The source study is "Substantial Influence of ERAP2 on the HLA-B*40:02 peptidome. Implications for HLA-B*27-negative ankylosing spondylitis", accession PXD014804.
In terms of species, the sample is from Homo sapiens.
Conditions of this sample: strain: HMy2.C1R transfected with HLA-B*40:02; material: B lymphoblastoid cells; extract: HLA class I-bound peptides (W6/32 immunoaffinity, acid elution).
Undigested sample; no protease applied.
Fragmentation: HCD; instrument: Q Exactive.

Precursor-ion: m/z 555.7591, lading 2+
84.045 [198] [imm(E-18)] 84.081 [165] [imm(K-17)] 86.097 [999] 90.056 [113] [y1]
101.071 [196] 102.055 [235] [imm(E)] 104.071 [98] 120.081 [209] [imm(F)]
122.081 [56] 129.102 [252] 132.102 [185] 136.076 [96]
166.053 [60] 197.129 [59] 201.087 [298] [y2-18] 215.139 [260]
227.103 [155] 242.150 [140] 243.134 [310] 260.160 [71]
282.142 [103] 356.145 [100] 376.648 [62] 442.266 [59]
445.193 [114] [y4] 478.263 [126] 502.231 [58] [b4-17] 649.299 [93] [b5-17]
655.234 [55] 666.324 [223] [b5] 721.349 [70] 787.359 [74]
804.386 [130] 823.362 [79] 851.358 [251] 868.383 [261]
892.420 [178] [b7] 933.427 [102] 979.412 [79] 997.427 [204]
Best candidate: KEFNFPEEA
Confidence: 90%
Lower-ranked matches: none close
Mods: none
Elemental formula: C51H71N11O17
Monoisotopic mass: 1109.5029 Da
Mass error: +0.6 ppm
Explained intensity: 29%
Bond coverage: 3 of 8
Protein match: Serine/threonine-protein phosphatase 6 regulatory subunit 1 (PPP6R1, Q9UPN7)
Location: 539-547
Protein's organism: Homo sapiens
Residues the ladder does not order: K1-F5, P6-E7